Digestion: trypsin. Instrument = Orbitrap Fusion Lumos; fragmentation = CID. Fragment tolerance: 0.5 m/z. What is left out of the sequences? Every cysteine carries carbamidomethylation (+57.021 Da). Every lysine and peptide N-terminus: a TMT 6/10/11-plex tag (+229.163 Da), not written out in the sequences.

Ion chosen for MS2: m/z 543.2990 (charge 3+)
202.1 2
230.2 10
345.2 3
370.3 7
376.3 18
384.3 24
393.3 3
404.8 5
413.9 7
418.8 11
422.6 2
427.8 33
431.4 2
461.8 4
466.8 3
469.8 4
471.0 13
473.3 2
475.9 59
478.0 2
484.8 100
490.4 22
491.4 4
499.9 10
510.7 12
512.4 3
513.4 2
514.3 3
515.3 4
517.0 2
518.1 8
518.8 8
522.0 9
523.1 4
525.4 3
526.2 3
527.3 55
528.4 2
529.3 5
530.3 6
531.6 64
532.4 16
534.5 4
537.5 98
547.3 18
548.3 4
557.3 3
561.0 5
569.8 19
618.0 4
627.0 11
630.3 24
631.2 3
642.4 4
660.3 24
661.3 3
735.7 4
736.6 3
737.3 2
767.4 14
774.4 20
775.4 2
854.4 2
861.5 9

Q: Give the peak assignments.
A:
mz,ion
376.3,y1 +K
490.4,y2 +N
547.3,y3 +G
660.3,y4 +I
774.4,y5 +N
861.5,y6 +S
431.4,y6^2
499.9,y7^2 +H
557.3,y8^2 +D
345.2,b1 +D
515.3,b3 +GI
630.3,b4 +D
767.4,b5 +H
854.4,b6 +S
427.8,b6^2
484.8,b7^2 +N
569.8,b9^2 +IG
627.0,b10^2 +N
473.3,y2-NH3
529.3,y3-H2O
530.3,y3-NH3
418.8,b6-H2O^2
475.9,b7-H2O^2
384.3,b5^2 or b2-H2O
537.5,p-H2O^3
491.4,y2 13C
548.3,y3 13C
631.2,b4 13C
661.3,y4 13C
775.4,y5 13C

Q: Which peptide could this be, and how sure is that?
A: DGIDHSNIGNK
Est. probability: 0.99

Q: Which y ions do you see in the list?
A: y1, y2, y3, y4, y5, y6, y7 and y8.

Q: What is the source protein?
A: RNA-binding protein 5 (RBM5, P52756), residues 739 to 749.